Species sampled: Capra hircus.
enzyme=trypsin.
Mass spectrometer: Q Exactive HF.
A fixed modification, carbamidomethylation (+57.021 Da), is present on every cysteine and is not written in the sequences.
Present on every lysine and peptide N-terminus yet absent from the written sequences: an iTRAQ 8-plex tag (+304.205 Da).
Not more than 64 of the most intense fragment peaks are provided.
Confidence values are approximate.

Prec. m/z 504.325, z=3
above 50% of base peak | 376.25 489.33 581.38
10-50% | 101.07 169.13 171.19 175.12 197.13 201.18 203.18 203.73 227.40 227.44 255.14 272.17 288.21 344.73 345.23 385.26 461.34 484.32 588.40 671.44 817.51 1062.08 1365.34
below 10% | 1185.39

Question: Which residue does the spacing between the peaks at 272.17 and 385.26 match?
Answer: Gap: 113.09 | Match: leucine or isoleucine (L/I) | Residue mass: 113.08

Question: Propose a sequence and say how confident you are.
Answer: ALVTQLPVLPR
How sure: firm, 99%

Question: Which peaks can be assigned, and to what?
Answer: 101.07 imm. Q, 169.13 int(PV-CO), 175.12 y1+, 197.13 int(PV), 255.14 y2-NH3+, 272.17 y2+, 376.25 b1+, 385.26 y3+, 461.34 a2+, 484.32 y4+, 489.33 b2+, 581.38 y5+, 588.40 b3+, 671.44 b4-H2O+, 817.51 b5+

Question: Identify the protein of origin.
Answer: Fumarylacetoacetate hydrolase domain containing 2A (FAHD2A, A0A452FAL7), residues 87 to 97; the same sequence is also encoded elsewhere (other genes: 1).

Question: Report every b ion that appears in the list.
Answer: b1, b2, b3 and b5.

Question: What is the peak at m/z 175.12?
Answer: Ion: y1+. m/z: 175.12. Corresponds to the last residue (R), charge 1+.

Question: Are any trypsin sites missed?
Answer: Zero missed sites.